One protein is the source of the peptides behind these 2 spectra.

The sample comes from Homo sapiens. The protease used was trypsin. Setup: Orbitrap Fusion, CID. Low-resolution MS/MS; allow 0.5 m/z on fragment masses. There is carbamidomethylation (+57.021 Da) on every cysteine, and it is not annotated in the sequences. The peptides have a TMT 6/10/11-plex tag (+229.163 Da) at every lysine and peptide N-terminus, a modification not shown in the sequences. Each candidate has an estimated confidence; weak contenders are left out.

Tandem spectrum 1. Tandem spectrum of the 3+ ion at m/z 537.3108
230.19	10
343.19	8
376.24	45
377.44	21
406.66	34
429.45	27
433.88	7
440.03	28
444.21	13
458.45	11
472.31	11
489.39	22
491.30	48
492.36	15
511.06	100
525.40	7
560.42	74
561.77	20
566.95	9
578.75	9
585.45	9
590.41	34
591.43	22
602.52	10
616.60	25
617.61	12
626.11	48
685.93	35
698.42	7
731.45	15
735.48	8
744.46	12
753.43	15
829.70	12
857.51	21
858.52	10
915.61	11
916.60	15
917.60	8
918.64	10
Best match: LSDAQIYVDK, 0.99
Labelled peaks: 343.19 = b1, 376.24 = y1, 429.45 = b6 2+, 433.88 = y5 2+, 491.30 = y2, 492.36 = y2 M+1, 511.06 = b7 2+, 560.42 = b8 2+, 590.41 = y3, 735.48 = y4-H2O, 744.46 = b5, 753.43 = y4, 857.51 = b6, 858.52 = b6 M+1

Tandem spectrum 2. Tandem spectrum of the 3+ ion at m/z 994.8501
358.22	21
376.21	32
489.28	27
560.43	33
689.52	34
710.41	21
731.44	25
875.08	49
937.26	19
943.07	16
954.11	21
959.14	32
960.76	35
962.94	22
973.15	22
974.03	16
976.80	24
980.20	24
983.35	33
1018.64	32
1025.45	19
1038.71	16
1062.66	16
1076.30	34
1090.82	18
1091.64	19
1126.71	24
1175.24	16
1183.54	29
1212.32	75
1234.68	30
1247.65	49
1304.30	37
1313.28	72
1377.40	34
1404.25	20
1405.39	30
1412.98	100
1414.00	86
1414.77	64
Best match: QMQNTGESEASGNKEMIEALK, 0.99
Labelled peaks: 358.22 = b1, 376.21 = y1, 489.28 = b2 or y2, 560.43 = y3, 689.52 = y4, 710.41 = y8 2+, 731.44 = b4, 875.08 = y12 2+, 960.76 = b14 2+, 983.35 = y14 2+, 1018.64 = b7, 1025.45 = b15 2+, 1038.71 = y15-H2O 2+, 1062.66 = y7, 1076.30 = y16 2+, 1090.82 = b16 2+, 1126.71 = y17 2+, 1183.54 = y18 2+, 1212.32 = b18 2+, 1234.68 = b9, 1247.65 = y19 2+ or b19 2+, 1304.30 = b20 2+, 1313.28 = y20 2+

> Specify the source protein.
Interferon-induced protein with tetratricopeptide repeats 3 (IFIT3, O14879).

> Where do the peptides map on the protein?
LSDAQIYVDK (110-119), QMQNTGESEASGNKEMIEALK (291-311).

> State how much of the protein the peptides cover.
31 of the 490 residues, or 6%.